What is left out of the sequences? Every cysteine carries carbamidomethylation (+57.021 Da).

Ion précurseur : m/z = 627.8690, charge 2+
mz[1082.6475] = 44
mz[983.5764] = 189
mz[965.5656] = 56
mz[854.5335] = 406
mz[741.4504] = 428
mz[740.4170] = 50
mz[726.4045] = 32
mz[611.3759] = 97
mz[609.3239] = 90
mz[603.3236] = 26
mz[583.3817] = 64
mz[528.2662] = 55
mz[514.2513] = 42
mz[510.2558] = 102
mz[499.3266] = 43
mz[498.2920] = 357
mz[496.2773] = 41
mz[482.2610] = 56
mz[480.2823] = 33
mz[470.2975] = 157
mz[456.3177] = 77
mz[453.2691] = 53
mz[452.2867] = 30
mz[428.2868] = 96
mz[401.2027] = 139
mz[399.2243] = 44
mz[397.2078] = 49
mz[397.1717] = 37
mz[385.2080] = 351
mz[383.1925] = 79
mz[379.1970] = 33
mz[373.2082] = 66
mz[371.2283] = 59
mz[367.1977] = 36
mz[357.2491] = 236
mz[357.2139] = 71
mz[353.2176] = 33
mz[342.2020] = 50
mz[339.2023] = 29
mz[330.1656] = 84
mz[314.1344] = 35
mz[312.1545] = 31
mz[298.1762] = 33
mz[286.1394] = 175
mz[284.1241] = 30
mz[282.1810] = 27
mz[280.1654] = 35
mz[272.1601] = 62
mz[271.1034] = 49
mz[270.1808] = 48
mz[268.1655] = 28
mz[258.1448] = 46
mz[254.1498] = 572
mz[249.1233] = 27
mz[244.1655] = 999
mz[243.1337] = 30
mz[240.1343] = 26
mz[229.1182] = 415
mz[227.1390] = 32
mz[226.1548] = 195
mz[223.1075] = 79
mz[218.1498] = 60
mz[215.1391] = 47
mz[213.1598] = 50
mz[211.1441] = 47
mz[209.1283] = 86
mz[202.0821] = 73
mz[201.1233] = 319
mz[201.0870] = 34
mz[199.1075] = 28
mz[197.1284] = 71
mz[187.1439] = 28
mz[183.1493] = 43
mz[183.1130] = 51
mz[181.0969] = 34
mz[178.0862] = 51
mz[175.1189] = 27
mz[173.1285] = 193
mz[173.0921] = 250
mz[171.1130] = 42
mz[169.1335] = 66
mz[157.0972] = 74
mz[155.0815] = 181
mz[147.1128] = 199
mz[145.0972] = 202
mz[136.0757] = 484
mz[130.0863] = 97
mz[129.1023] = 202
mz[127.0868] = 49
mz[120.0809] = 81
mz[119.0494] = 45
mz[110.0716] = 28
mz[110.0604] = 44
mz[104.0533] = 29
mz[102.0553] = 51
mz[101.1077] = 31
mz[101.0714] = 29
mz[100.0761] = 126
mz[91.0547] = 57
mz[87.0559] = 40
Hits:
1. ATVELN[Deamidated]GIVIPK (very likely)
Elemental formula: C57H99N13O18
Precursor mass error: +0.3 ppm
Matched intensity: 65%
Bond coverage: 8 of 11
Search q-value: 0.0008
Measured neutral mass: 1253.723 Da
Stretches of unproven order: A1-T2, N6-I8
Identified fragments: {"147.1128": "y1", "244.1655": "y2", "357.2491": "y3", "456.3177": "y4", "741.4504": "y7", "371.2283": "y7++", "854.5335": "y8", "983.5764": "y9", "1082.6475": "y10", "173.0921": "b2", "272.1601": "b3", "401.2027": "b4", "129.1023": "y1-H2O", "130.0863": "y1-NH3", "226.1548": "y2-H2O", "227.1390": "y2-NH3", "965.5656": "y9-H2O", "155.0815": "b2-H2O", "254.1498": "b3-H2O", "383.1925": "b4-H2O", "496.2773": "b5-H2O", "145.0972": "a2", "373.2082": "a4", "171.1130": "internal GI", "173.1285": "internal TV-CO", "183.1130": "internal TV-H2O", "183.1493": "internal IP-CO", "201.1233": "internal TV", "211.1441": "internal IP", "213.1598": "internal IV", "215.1391": "internal EL-CO", "229.1182": "internal VE", "243.1337": "internal EL", "270.1808": "internal GIV", "286.1394": "internal LN[Deamidated]G", "312.1545": "internal TVE-H2O", "330.1656": "internal TVE", "342.2020": "internal VEL", "385.2080": "internal N[Deamidated]GIV", "399.2243": "internal LN[Deamidated]GI", "101.1077": "immonium K", "102.0553": "immonium E"}

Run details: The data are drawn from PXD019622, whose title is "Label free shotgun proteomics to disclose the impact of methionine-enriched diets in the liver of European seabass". organism=Dicentrarchus labrax. Conditions of this sample: material: liver; time: 85 days of feeding. Cleaved with trypsin. Spectra from Q Exactive.